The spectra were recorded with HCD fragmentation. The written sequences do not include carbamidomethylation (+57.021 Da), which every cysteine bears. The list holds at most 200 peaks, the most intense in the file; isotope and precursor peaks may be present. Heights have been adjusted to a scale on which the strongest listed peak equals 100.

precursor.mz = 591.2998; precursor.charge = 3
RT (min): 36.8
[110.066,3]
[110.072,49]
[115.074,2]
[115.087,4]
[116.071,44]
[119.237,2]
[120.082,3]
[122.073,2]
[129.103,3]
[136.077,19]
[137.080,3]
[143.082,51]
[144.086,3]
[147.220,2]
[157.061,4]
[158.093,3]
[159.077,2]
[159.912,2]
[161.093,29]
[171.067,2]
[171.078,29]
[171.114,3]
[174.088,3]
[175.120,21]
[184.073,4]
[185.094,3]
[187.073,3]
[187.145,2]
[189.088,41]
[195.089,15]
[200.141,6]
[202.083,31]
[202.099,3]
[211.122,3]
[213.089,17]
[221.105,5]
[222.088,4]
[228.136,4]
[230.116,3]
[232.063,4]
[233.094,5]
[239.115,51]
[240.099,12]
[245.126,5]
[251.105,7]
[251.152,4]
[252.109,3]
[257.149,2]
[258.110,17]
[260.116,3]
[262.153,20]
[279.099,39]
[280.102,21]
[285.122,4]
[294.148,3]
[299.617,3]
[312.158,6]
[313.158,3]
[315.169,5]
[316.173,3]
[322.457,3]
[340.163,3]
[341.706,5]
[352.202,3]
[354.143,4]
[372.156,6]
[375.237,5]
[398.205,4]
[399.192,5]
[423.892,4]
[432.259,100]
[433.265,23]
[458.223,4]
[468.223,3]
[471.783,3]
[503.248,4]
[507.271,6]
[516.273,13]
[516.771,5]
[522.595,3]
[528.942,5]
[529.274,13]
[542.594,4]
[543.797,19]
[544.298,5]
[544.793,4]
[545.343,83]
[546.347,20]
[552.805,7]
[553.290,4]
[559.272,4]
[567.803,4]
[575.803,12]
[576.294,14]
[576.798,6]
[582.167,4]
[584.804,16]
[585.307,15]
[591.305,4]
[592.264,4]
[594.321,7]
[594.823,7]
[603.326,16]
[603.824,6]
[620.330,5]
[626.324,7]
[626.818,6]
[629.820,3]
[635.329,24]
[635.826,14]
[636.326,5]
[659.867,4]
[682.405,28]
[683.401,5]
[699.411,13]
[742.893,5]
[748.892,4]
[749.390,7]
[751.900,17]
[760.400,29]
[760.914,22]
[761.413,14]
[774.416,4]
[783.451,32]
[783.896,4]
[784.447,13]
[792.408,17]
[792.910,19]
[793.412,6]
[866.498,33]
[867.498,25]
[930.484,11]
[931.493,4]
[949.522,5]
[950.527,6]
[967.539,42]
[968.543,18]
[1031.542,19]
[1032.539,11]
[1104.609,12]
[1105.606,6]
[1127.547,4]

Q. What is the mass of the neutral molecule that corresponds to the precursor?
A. It comes to 1770.878 Da, via (m/z − 1.00728) × 3.

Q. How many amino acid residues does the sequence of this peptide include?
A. A total of 16 residues.

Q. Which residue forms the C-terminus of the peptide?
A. Residue: arginine (R).

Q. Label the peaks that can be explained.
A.
ion	m/z
y1+ +R	175.120
y2+ +S	262.153
y3+ +I	375.237
y4+ +G	432.259
y5+ +L	545.343
y6+ +H	682.405
y6++	341.706
y7+ +T	783.451
y8+ +M[Oxidation]	930.484
y9+ +T	1031.542
y9++	516.273
y10++ +H	584.804
y11++ +T	635.329
y13++ +NL	748.892
y14++ +S	792.408
b2+ +ST	189.088
b5+ +SNL	503.248
y1-NH3+	158.093
y2-NH3+	245.126
y9-CH4SO+	967.539
y9-H2O++	507.271
y10-CH4SO++	552.805
y10-H2O++	575.803
y10-NH3++	576.294
y11-CH4SO++	603.326
y11-H2O++	626.324
y11-NH3++	626.818
y14-NH3++	783.896
b2-H2O+	171.078
b3-H2O+	258.110
b4-H2O+	372.156
a2+	161.093
precursor+++	591.305
internal LG	171.114
internal SN-CO	174.088
internal SN-H2O	184.073
internal NL-CO	200.141
internal SN	202.083
internal TH-CO	211.122
internal TH-H2O	221.105
internal NL	228.136
internal TH	239.115
internal HL	251.152
internal SNL	315.169
internal THT	340.163
internal LTH	352.202
immonium H	110.072
y4+ iso1	433.265
y9++ iso1	516.771
y5+ iso1	546.347
y10-NH3++ iso1	576.798
y10++ iso1	585.307
y11-CH4SO++ iso1	603.824
y11++ iso1	635.826
y11++ iso2	636.326
y13++ iso1	749.390
y7+ iso1	784.447
y14++ iso1	792.910
y14++ iso2	793.412
y8+ iso1	931.493
y9-CH4SO+ iso1	968.543
y9+ iso1	1032.539

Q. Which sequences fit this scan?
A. STSNLTHTM[Oxidation]THLGISR, 0.99

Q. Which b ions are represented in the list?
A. b2 and b5.